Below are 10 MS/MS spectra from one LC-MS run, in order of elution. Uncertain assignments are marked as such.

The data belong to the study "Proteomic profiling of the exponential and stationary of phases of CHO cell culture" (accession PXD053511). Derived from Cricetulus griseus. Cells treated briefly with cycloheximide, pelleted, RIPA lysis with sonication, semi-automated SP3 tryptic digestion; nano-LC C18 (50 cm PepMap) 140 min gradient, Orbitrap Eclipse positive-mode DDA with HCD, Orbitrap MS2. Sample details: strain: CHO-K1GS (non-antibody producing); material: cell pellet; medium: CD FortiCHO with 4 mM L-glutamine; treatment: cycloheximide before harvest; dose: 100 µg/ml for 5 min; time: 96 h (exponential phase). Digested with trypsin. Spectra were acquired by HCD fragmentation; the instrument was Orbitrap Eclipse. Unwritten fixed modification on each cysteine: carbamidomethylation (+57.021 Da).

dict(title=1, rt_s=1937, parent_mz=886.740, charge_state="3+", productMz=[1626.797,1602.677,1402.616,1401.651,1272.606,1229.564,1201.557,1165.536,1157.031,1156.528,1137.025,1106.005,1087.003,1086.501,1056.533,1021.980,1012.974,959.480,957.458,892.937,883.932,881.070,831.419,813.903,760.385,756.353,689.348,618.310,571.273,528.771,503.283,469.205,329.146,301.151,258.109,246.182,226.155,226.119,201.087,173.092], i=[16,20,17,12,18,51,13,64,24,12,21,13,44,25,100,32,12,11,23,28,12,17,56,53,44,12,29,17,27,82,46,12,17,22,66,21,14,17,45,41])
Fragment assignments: 246.182 y2 +VK, 503.283 y5 +AGE, 618.310 y6 +D, 689.348 y7 +A, 760.385 y8 +A, 831.419 y9 +A, 959.480 y10 +Q, 1056.533 y11 +P, 528.771 y11²⁺, 1272.606 y13 +SE, 1401.651 y14 +E, 1626.797 y16 +PK, 813.903 y16²⁺, 892.937 y18²⁺ +GT, 957.458 y19²⁺ +E, 1021.980 y20²⁺ +E, 1086.501 y21²⁺ +E, 1137.025 y22²⁺ +T, 1165.536 y23²⁺ +G, 1229.564 y25²⁺ +GA, 201.087 b2 +AE, 258.109 b3 +G, 329.146 b4 +A, 1602.677 b16, 883.932 y18-H2O²⁺, 1012.974 y20-H2O²⁺, 1156.528 y23-H2O²⁺, 1157.031 y23-NH3²⁺, 469.205 b6-H2O, 173.092 a2, 301.151 a4, 881.070 parent-NH3³⁺, 226.119 internal PQ, 226.155 internal PK, 571.273 internal PKESE, 1087.003 y21²⁺ 13C
Peptide call: AEGAGTEEEGTPKESEPQAAADAGEVK 0.99
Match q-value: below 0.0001

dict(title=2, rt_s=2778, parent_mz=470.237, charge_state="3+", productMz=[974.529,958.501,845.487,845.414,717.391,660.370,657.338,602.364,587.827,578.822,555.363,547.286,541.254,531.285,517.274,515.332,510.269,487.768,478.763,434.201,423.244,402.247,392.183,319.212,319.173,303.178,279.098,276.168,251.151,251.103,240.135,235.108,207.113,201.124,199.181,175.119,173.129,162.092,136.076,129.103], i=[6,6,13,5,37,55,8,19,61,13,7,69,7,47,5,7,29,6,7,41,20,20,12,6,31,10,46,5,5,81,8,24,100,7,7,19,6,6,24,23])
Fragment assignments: 175.119 y1 +R, 276.168 y2 +T, 510.269 y4 +SF, 657.338 y5 +F, 845.414 y7 +ST, 958.501 y8 +L
Peptide call: GANAHLSTFSFTR 0.90
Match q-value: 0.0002
Probable second peptide in the scan: SFLSEKDSLVQR [z=3] - 235.108 b2, 303.178 y2, 402.247 y3, 515.332 y4, 602.364 y5, 717.391 y6, 845.487 y7, 974.529 y8

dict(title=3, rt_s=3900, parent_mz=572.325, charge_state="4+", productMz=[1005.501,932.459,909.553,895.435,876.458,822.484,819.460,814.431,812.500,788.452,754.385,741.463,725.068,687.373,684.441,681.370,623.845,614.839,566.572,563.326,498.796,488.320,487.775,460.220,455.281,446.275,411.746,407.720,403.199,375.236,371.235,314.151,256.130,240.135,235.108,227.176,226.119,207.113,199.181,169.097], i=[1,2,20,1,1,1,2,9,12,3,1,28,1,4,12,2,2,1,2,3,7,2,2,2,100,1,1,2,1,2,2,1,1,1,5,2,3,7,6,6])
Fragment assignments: 814.431 y8, 407.720 y8²⁺, 819.460 y16²⁺, 687.373 y20³⁺, 725.068 y21³⁺ +I, 227.176 b2 +LI, 199.181 a2
Peptide call: LIEGVHPGSLVEKLPDSPALSK 0.60

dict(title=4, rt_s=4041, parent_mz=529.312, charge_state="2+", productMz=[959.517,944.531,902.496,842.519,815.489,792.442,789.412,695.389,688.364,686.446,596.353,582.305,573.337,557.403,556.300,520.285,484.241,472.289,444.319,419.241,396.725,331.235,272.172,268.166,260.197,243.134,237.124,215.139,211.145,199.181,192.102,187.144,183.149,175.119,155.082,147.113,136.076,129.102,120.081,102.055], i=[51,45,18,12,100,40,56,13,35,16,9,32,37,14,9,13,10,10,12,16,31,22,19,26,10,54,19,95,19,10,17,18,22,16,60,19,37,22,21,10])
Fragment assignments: 147.113 y1 +K, 260.197 y2 +L, 331.235 y3 +A, 444.319 y4 +L, 557.403 y5 +L, 686.446 y6 +E, 815.489 y7 +E, 944.531 y8 +E, 243.134 b2 +LE, 129.102 y1-H2O, 215.139 a2, 102.055 imm(E)
Peptide call: LEEELLALK 0.99
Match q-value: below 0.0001
Probable second peptide in the scan: YTPLYPFR [z=2] - 175.119 y1, 419.241 y3, 582.305 y4, 695.389 y5, 792.442 y6

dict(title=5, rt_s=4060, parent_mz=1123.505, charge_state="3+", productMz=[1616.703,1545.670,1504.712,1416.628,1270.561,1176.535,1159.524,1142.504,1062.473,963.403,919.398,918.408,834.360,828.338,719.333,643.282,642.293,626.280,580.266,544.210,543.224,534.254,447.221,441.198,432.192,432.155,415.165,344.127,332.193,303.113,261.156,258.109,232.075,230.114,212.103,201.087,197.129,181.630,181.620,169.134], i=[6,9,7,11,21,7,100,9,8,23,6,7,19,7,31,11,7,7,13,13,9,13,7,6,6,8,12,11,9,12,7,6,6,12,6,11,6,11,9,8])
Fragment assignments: 261.156 y2 +NK, 332.193 y3 +A, 447.221 y4 +D, 534.254 y5 +S, 719.333 y7 +GQ, 834.360 y8 +D, 963.403 y9 +E, 1062.473 y10 +V, 1159.524 y11 +P, 580.266 y11²⁺, 1416.628 y13 +EQ, 1545.670 y14 +E, 1616.703 y15 +A, 230.114 b2 +QT, 432.192 b4 +MA, 1142.504 y11-NH3, 1270.561 y12-NH3, 212.103 b2-H2O, 344.127 b3-NH3, 415.165 b4-NH3, 543.224 b5-H2O, 544.210 b5-NH3, 642.293 b6-H2O, 643.282 b6-NH3, 918.408 b8-H2O, 1176.535 b10-NH3, 1504.712 b13-NH3, 169.134 internal PV-CO, 197.129 internal PV, 201.087 internal AE, 232.075 internal CA, 258.109 internal EQ, 303.113 internal CAA, 432.155 internal CAAE, 441.198 internal PVED, 626.280 internal PVEDGQ
Peptide call: QTMAEVFEKEQSICAAEEQPVEDGQSDANK 0.90
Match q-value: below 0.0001

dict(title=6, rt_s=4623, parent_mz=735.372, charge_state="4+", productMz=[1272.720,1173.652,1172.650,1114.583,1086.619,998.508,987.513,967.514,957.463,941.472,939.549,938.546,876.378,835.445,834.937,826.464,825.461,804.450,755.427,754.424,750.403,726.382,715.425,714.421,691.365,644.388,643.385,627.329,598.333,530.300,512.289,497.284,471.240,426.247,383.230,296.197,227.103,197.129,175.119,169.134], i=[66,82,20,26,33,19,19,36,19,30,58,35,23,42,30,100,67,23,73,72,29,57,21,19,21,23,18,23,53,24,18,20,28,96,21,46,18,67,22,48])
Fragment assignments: 175.119 y1 +R, 750.403 y6, 834.937 y15²⁺, 998.508 y18²⁺ +PET, 941.472 y17-NH3²⁺, 835.445 y15²⁺ 13C
Peptide call: QQPTQFVNPETPGYVGFANLPNQVHR 0.60

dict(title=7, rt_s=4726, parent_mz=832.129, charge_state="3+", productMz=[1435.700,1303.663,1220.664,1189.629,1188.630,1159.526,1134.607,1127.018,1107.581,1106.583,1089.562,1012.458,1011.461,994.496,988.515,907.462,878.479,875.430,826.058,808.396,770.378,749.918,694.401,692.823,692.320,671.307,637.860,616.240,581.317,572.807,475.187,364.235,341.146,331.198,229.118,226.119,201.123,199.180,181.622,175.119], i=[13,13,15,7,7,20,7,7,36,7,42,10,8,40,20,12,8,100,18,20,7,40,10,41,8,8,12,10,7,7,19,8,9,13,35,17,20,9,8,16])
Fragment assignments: 175.119 y1 +R, 808.396 y6, 907.462 y7 +V, 994.496 y8 +S, 1107.581 y9 +L, 1220.664 y10 +L, 1134.607 y19²⁺, 364.235 b3 +IIH, 581.317 b10²⁺, 637.860 b11²⁺ +I, 694.401 b12²⁺ +L, 1089.562 y9-H2O, 572.807 b10-NH3²⁺, 199.180 a2, 341.146 internal PEN
Peptide call: IIHTDIKPENILLSVNDQYIR 0.90
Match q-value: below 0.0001

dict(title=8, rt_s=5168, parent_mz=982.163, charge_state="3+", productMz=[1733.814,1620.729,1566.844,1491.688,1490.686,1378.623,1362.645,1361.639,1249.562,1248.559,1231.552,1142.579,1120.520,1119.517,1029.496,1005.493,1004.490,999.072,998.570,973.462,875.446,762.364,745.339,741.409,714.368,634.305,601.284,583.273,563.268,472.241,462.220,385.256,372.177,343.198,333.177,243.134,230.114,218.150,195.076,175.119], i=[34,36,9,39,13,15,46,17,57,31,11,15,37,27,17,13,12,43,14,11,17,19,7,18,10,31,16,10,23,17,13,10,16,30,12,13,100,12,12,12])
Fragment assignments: 175.119 y1 +R, 385.256 y3 +PL, 741.409 y6 +PMQ, 1029.496 y8 +CQ, 1142.579 y9 +I, 1566.844 y13, 1378.623 b12
Peptide call: RQYEDQGLGETTPLTIICQPMQPLR 0.90
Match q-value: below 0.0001
Probable second peptide in the scan: TQLEELEDELQATEDAK [z=2] - 218.150 y2, 230.114 b2, 333.177 y3, 343.198 b3, 462.220 y4, 472.241 b4, 563.268 y5, 601.284 b5, 634.305 y6, 714.368 b6, 762.364 y7, 875.446 y8, 1004.490 y9, 1119.517 y10, 1248.559 y11, 1361.639 y12, 1490.686 y13

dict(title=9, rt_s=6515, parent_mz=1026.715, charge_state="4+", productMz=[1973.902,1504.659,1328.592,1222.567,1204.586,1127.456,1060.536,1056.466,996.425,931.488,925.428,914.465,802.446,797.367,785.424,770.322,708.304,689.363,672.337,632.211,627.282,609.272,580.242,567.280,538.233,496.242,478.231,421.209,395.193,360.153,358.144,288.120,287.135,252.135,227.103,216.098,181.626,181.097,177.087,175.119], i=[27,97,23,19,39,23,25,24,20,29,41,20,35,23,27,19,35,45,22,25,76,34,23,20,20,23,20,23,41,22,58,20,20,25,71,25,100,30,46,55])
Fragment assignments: 177.087 y2 +SA, 580.242 y6, 708.304 y7 +Q, 1504.659 y15, 689.363 b6, 802.446 b7 +L, 931.488 b8 +E, 1060.536 b9 +E, 1204.586 b11 +SG, 1973.902 b18, 287.135 y3-H2O, 288.120 y3-NH3, 672.337 b6-NH3, 785.424 b7-NH3, 914.465 b8-NH3, 252.135 internal GPP, 358.144 internal MPE, 360.153 internal GSQS, 395.193 internal PPAE, 421.209 internal PPPE, 496.242 internal PPAET, 567.280 internal PPAETA, 627.282 internal PEMPTA
Peptide call: LYQGNLLEESGPPPESMMPEMPTAPPAETATEQMGSQSA 0.90
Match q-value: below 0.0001

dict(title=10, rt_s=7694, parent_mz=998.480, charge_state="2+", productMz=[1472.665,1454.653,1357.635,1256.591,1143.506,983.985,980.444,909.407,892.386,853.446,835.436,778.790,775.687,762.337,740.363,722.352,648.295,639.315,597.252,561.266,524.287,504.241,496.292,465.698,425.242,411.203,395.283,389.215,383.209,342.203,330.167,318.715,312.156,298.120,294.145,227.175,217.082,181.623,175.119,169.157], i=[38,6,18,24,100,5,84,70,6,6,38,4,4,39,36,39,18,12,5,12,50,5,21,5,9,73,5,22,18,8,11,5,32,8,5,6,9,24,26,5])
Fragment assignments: 175.119 y1 +R, 389.215 y3 +VD, 504.241 y4 +D, 561.266 y5 +G, 648.295 y6 +S, 762.337 y7 +N, 909.407 y8 +F, 980.444 y9 +A, 1143.506 y10 +Y, 1256.591 y11 +L, 1357.635 y12 +T, 1472.665 y13 +D, 298.120 b2 +[Gln->pyro-Glu]-QW, 411.203 b3 +L, 524.287 b4 +I, 639.315 b5 +D, 740.363 b6 +T, 853.446 b7 +L, 892.386 y8-NH3, 1454.653 y13-H2O, 722.352 b6-H2O, 835.436 b7-H2O, 383.209 a3, 496.292 a4, 217.082 internal DT, 227.175 internal LI, 312.156 internal IDT-H2O, 330.167 internal IDT, 342.203 internal LID
Peptide call: [Gln->pyro-Glu]-QWLIDTLYAFNSGDVDR 0.99
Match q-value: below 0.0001